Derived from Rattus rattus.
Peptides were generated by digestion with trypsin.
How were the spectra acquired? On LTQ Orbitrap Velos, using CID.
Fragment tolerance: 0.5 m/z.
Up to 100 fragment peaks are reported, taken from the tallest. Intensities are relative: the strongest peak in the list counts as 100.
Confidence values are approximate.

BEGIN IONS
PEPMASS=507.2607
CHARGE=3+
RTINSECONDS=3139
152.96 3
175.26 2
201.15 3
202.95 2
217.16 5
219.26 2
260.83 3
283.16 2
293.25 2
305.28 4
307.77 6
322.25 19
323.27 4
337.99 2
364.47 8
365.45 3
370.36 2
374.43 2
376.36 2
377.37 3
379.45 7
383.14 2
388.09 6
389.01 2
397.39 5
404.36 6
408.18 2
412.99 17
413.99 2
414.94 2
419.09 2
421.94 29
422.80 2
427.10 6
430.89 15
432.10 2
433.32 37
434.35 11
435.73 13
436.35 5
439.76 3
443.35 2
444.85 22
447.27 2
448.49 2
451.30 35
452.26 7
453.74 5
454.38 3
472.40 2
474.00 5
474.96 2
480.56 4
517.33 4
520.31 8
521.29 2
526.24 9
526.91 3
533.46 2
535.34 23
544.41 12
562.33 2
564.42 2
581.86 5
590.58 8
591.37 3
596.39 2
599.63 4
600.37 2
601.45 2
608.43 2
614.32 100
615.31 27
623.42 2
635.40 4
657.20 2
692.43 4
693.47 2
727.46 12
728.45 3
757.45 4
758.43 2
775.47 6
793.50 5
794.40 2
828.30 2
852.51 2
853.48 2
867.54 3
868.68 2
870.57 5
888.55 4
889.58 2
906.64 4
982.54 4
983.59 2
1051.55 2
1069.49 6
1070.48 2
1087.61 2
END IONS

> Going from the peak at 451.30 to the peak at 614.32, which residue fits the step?
Taking the difference yields 163.02, in agreement with tyrosine (Y), residue mass 163.06.

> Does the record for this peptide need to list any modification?
Yes, the peptide bears an iTRAQ 8-plex tag on the N-terminus.

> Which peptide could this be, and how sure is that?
{"[+304.2054]-QSDGTLYEFR": "99%"}

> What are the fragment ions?
y2	322.25
y5++	364.47
b5++	397.39
b1	433.32
b1 13C	434.35
b6-H2O++	444.85
y3	451.30
y3 13C	452.26
b6++	453.74
b2	520.31
b2 13C	521.29
b7-H2O++	526.24
b7++ or y9-H2O++	535.34
y9++	544.41
y4	614.32
y4 13C	615.31
b3	635.40
b4	692.43
b4 13C	693.47
y5	727.46
y5 13C	728.45
b5-H2O	775.47
b5	793.50
b5 13C	794.40
b6-H2O	888.55
b6-H2O 13C	889.58
b6	906.64
y8-H2O	982.54
y8-H2O 13C	983.59
b7-H2O	1051.55

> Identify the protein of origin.
Nipsnap homolog 3A (C. elegans) (Nipsnap3b, A0A8I6G695, Rattus norvegicus), residues 60 to 69; it is shared, with other genes numbering 1.

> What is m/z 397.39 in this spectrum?
m/z 397.39 is assigned as b5++, that is, the first 5 residues (QSDGT), charge 2+.